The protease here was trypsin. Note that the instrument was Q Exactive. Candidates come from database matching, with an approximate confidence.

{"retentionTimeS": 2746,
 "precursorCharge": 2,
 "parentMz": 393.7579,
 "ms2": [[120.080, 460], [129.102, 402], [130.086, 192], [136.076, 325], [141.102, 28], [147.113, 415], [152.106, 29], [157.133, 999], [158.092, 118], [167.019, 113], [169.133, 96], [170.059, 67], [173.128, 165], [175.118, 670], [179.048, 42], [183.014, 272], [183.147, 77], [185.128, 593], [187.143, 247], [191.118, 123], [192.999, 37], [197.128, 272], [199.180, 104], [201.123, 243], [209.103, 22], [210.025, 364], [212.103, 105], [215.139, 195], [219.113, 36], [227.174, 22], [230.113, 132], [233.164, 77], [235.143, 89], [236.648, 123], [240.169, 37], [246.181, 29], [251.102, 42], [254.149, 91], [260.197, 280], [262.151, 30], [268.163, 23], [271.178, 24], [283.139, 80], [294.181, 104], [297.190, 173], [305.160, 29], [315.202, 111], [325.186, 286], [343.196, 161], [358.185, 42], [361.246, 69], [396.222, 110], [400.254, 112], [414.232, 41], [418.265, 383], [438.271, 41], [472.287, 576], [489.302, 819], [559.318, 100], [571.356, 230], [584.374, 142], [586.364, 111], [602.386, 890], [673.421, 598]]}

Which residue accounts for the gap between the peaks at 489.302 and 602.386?
The match is leucine or isoleucine (L/I): gap 113.084, residue mass 113.084.

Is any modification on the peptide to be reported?
No modification to report.

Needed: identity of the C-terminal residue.
Residue: lysine (K).

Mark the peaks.
y(1) +K at 147.113, y(2) +L at 260.197, y(3) +T at 361.246, y(4) +Q at 489.302, y(5) +L at 602.386, y(6) +A at 673.421, b(2) +LA at 185.128, y(1)-18 at 129.102, y(1)-17 at 130.086, y(5)-18 at 584.374, a(2) at 157.133, internal LQT-18 at 325.186, internal LQT at 343.196, internal ALQT at 414.232

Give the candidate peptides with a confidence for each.
1. LALQTLK - 99%

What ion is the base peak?
Identity of m/z 157.133: a(2) - the first 2 residues (LA), charge 1+, minus CO.